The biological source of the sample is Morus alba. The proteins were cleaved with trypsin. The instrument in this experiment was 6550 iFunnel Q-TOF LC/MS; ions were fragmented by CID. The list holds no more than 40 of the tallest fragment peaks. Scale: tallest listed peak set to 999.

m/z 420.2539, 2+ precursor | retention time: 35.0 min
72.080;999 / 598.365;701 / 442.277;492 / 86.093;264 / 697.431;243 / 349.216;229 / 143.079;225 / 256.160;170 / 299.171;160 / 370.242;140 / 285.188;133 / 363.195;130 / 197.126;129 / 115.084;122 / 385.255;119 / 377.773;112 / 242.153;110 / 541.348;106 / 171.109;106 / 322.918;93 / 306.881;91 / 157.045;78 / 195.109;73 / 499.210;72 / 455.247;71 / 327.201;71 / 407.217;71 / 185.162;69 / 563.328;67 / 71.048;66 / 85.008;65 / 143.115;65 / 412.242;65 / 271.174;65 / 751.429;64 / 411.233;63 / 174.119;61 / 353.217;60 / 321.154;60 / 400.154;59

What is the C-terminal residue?
That is arginine (R).

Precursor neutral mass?
Applying (m/z − 1.00728) × 2 yields 838.493 Da.

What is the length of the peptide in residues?
9 residues.

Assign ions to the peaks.
72.080 = imm(V); 143.079 = b2; 242.153 = b3; 271.174 = y5^2; 299.171 = b4; 327.201 = int AVGV; 349.216 = y7^2; 385.255 = y3; 442.277 = y4; 541.348 = y5; 598.365 = y6; 697.431 = y7

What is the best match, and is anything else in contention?
AAVGVGPLR, fairly high, 90%

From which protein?
SCP domain-containing protein (L484_011731, W9RXA0, Morus notabilis), residues 47 to 55.

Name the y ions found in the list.
y3, y4, y5, y6 and y7.

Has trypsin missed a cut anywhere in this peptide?
The peptide contains none.